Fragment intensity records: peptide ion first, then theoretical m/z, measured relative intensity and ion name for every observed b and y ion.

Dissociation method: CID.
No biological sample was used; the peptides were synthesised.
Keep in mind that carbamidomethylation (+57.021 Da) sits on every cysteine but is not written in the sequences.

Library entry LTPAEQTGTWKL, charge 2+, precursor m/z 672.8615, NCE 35
215.14	1	b2
512.27	1	b5
565.80	100	y10^2
604.35	2	y5
607.31	2	b11^2
616.32	3	y11^2
640.33	2	b6
705.39	2	y6
741.38	1	b7
833.45	2	y7
962.49	2	y8
1085.53	3	b10
1130.58	8	y10

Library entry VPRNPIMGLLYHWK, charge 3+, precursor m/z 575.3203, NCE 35
197.13	3	b2
235.63	6	y3^2
282.67	15	b5^2
317.16	9	y4^2
333.19	36	y2
339.21	15	b6^2
353.23	6	b3
373.70	18	y5^2
404.73	12	b7^2
430.24	24	y6^2
433.24	12	b8^2
458.76	45	y7^2
467.27	64	b4
470.25	30	y3
489.78	48	b9^2
524.28	61	y8^2
546.32	33	b10^2
564.33	27	b5
627.85	9	b11^2
629.34	12	y10^2
633.31	100	y4
677.41	58	b6
686.37	6	y11^2
696.38	76	b12^2
746.40	88	y5
764.42	6	y12^2
789.42	42	b13^2
808.45	24	b7
812.94	9	y13^2
859.48	15	y6
865.47	21	b8
916.50	73	y7
978.56	12	b9
1047.54	85	y8

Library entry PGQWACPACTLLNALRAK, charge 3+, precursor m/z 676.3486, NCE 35
283.14	15	b3
336.71	1	y6^2
374.25	4	y3
393.25	2	y7^2
449.80	1	y8^2
469.22	9	b4
487.34	7	y4
500.32	2	y9^2
540.26	11	b5
558.37	6	y5
580.33	3	y10^2
615.85	3	y11^2
664.38	55	y12^2
672.42	1	y6
700.29	9	b6
744.39	54	y13^2
779.91	81	y14^2
785.50	14	y7
868.38	4	b8
872.95	100	y15^2
898.58	6	y8
905.45	3	b16^2
936.98	14	y16^2
940.97	5	b17^2
965.49	37	y17^2
999.63	3	y9
1028.41	2	b9
1129.46	3	b10
1159.66	2	y10
1242.54	2	b11
1327.75	2	y12

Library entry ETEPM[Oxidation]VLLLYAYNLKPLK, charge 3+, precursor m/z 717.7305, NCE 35
555.32	1	y9^2
598.43	100	y5
611.86	1	y10^2
668.41	2	y11^2
703.30	2	b6
724.95	4	y12^2
774.48	4	y13^2
848.00	2	y14^2
896.53	47	y15^2
897.97	12	b15^2
946.57	2	y8
961.05	6	y16^2

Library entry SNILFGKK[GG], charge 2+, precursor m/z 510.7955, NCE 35
202.08	39	b2
261.16	16	y1
297.17	25	y4^2
315.17	55	b3
380.72	3	b7^2
389.25	6	y2
410.26	9	y6^2
428.25	42	b4
446.27	66	y3
467.28	3	y7^2
575.32	26	b5
593.34	100	y4
632.34	3	b6
706.42	86	y5
760.44	10	b7
819.51	15	y6

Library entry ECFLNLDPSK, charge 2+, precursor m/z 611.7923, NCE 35
234.14	4	y2
290.08	7	b2
331.20	81	y3
437.15	4	b3
446.22	98	y4
467.26	7	y8^2
547.27	2	y9^2
550.23	5	b4
559.31	48	y5
664.28	3	b5
673.35	100	y6
777.36	10	b6
786.44	30	y7
892.39	19	b7
933.50	34	y8
1076.47	3	b9

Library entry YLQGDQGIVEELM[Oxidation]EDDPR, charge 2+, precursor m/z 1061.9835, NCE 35
387.20	6	y3
405.21	5	b3
462.23	2	b4
502.23	4	y4
575.24	3	y9^2
577.26	11	b5
631.27	17	y5
681.32	4	y11^2
705.32	8	b6
762.34	4	b7
773.86	1	y13^2
778.30	34	y6
831.37	2	y14^2
859.88	3	y15^2
875.43	29	b8
891.39	32	y7
923.91	35	y16^2
974.49	28	b9
980.45	5	y17^2
1020.43	43	y8
1103.54	15	b10
1149.47	74	y9
1232.58	17	b11
1248.54	100	y10
1345.66	18	b12
1361.63	12	y11
1418.65	41	y12
1492.70	10	b13
1546.71	22	y13
1621.74	9	b14
1661.73	6	y14
1718.75	27	y15
1736.77	15	b15
1846.81	2	y16
1851.80	56	b16

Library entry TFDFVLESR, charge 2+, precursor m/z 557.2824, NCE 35
249.12	19	b2
262.15	12	y2
364.15	17	b3
375.71	2	y6^2
391.19	23	y3
433.22	4	y7^2
504.28	51	y4
506.76	5	y8^2
511.22	21	b4
603.35	31	y5
610.29	21	b5
723.37	11	b6
750.41	25	y6
852.41	7	b7
865.44	100	y7
939.45	2	b8